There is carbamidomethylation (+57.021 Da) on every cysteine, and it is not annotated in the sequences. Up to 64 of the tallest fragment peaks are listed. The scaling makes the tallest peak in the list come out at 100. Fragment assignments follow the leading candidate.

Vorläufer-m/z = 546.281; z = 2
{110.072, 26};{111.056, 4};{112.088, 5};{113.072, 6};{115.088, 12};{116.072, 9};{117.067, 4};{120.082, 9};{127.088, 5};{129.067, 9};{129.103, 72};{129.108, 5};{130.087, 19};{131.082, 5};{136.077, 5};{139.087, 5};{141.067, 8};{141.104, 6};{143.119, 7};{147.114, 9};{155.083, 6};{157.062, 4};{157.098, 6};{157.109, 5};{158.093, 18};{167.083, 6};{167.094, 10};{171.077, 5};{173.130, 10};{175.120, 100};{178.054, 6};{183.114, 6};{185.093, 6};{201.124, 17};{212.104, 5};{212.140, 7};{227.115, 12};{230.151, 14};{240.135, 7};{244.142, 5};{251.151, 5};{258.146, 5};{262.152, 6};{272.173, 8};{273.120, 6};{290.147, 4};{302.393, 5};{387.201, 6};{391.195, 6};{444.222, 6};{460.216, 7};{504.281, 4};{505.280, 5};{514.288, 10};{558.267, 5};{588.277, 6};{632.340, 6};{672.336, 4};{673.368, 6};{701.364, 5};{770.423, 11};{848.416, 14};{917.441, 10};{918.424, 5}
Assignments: y1 = 175.12, y2 = 290.15, y3 = 391.20, y4 = 504.28, y5 = 632.34, y7 = 848.42, b2 = 244.14, b4 = 460.22, b5 = 588.28, b6 = 701.36, b8 = 917.44, y1-H2O = 157.11, y1-NH3 = 158.09, y2-NH3 = 273.12, b2-NH3 = 227.12, a6 = 673.37, R-NH3 immonium = 112.09
Candidate sequences: {"SRSEQLTDR": "very strong"}
Molecular formula: C42H74N16O18; Monoisotopic mass: 1090.5367 Da; Species: Homo sapiens; Observed mass: 1090.547 Da

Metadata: Species of origin: Homo sapiens. The study compares alpha-synuclein interactomes in post-mortem brain from multiple system atrophy and Parkinson's disease/dementia with Lewy bodies. It uses in-situ proximity labelling (biotinylation by antibody recognition, BAR) with antibodies against phosphorylated serine 129 alpha-synuclein (aggregates) or total alpha-synuclein, plus an antibody-omission control, on pooled forebrain (caudate/putamen) and midbrain sections. The sample: material: post-mortem brain sections (striatum and midbrain, pooled); extract: streptavidin bead capture of BAR-biotinylated proteins. The sample was digested using trypsin. Fragmentation by HCD; spectra measured on Orbitrap Fusion.